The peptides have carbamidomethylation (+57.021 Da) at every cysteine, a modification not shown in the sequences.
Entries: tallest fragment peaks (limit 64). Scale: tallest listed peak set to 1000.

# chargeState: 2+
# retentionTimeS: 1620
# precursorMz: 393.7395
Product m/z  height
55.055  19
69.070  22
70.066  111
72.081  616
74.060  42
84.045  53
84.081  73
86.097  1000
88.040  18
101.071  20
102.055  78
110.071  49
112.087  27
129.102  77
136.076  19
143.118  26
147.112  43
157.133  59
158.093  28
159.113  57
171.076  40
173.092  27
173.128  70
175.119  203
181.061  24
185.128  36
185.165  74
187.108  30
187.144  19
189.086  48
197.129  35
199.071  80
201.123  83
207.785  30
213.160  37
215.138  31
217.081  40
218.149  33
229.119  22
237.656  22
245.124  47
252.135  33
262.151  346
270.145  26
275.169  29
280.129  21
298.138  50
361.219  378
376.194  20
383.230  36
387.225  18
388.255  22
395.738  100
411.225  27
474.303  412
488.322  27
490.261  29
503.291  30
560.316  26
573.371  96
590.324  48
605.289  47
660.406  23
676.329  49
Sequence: EAVVIGAK
Confidence in the match: 90%
Could also be: none found
Modified residues: none
Molecular formula: C35H63N9O11
Monoisotopic mass: 785.4647 Da
Error: -0.3 ppm
Intensity explained: 40%
Backbone bonds with an ion: 4 of 7
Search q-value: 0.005
Fragment ions:
72.081 Imm-V
84.045 Imm-E-18
84.081 Imm-K-17
86.097 Imm-L/I
102.055 a1
129.102 y1-18
147.112 y1
173.092 a2
201.123 y2-17
218.149 y2
275.169 y3
388.255 y4

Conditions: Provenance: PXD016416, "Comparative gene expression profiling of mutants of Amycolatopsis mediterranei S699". The origin of the sample is Amycolatopsis mediterranei S699. Recorded for this sample: material: cells. The protease used was trypsin. MS used: Q Exactive.